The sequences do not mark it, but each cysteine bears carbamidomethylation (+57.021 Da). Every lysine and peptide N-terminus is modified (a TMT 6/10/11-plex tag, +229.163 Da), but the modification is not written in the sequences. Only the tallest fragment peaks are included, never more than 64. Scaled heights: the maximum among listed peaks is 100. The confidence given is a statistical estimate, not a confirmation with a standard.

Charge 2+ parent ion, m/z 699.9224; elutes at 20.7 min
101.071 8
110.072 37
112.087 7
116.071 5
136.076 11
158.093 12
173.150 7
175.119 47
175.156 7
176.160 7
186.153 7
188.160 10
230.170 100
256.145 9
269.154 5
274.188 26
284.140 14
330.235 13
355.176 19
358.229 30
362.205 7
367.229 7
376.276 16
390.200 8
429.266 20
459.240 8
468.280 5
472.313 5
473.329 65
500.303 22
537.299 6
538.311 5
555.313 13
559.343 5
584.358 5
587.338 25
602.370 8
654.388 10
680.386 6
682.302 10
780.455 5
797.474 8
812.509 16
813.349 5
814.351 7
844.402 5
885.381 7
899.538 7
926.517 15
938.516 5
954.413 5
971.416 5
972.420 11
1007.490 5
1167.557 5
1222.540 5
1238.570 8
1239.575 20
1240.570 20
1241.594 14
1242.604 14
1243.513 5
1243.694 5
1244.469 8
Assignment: QAASPLEPK
Assignment confidence: 0.99
Mods: only the fixed ones; Formula: C57[13C]8H109N13[15N]2O18; Error: +1.3 ppm; Matched intensity: 43%; From protein: Nuclear mitotic apparatus protein 1 (NUMA1, Q14980); Species: Homo sapiens; Precursor neutral mass: 1397.830 Da
Assigned peaks: 101.071 Q immonium; 230.170 whole tag; 330.235 a1; 358.229 b1; 376.276 y1; 429.266 b2; 472.313 a3; 473.329 y2; 500.303 b3; 559.343 a4; 584.358 y3-H2O; 587.338 b4; 602.370 y3; 797.474 b6; 812.509 y5; 899.538 y6; 926.517 b7

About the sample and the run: Taxon: Homo sapiens. The sample: run type: fraction series; material: synovial tissue; mixed groups: rheumatoid arthritis pools and osteoarthritis pools; extract: high pH reversed-phase peptide fraction. Protease: trypsin. The instrument in this experiment was Q Exactive; ions were fragmented by HCD.